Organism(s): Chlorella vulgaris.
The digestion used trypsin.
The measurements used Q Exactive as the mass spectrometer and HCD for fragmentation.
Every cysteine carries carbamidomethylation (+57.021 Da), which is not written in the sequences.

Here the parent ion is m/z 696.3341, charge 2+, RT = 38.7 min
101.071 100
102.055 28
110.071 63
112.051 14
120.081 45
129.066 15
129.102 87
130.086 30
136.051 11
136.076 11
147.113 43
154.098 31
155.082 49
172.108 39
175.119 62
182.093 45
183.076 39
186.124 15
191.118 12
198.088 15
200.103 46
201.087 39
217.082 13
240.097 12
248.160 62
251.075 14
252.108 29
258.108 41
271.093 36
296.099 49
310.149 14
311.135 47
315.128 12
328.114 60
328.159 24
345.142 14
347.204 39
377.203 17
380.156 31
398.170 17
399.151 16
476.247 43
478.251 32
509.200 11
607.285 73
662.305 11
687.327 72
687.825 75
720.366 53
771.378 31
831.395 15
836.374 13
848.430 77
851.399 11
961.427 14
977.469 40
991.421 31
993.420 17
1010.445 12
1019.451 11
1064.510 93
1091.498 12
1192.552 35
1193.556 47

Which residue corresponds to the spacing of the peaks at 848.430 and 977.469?
Observed difference: 129.039. Matching residue: glutamate (E). Residue mass: 129.043.

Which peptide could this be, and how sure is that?
QAQSEQLMETAR - secure, 99%

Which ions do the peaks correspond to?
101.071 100 a1
102.055 28 Imm-E
110.071 63 ?
112.051 14 ?
120.081 45 ?
129.066 15 ?
129.102 87 ?
130.086 30 ?
136.051 11 ?
136.076 11 ?
147.113 43 ?
154.098 31 ?
155.082 49 ?
172.108 39 a2
175.119 62 y1
182.093 45 b2-H2O
183.076 39 b2-NH3
186.124 15 ?
191.118 12 ?
198.088 15 ?
200.103 46 b2
201.087 39 ?
217.082 13 SE internal
240.097 12 EQ-H2O internal
248.160 62 ?
251.075 14 ?
252.108 29 ?
258.108 41 EQ internal
271.093 36 ?
296.099 49 ?
310.149 14 b3-H2O
311.135 47 b3-NH3
315.128 12 ?
328.114 60 ?
328.159 24 b3
345.142 14 QSE internal
347.204 39 y3
377.203 17 ?
380.156 31 ?
398.170 17 b4-NH3
399.151 16 ?
476.247 43 y4
478.251 32 ?
509.200 11 ?
607.285 73 y5
662.305 11 ?
687.327 72 precursor-H2O^2
687.825 75 precursor-NH3^2
720.366 53 y6
771.378 31 ?
831.395 15 y7-NH3
836.374 13 ?
848.430 77 y7
851.399 11 ?
961.427 14 ?
977.469 40 y8
991.421 31 ?
993.420 17 ?
1010.445 12 ?
1019.451 11 ?
1064.510 93 y9
1091.498 12 ?
1192.552 35 y10
1193.556 47 y10 isotope

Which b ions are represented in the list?
b2 and b3.

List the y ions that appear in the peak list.
y1, y3, y4, y5, y6, y7, y8, y9 and y10.

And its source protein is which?
Uncharacterized protein (D9Q98_004762, A0A9D4YXR7), residues 254 to 265.

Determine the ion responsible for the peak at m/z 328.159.
m/z 328.159 corresponds to b3, i.e. the first 3 residues (QAQ), charge 1+.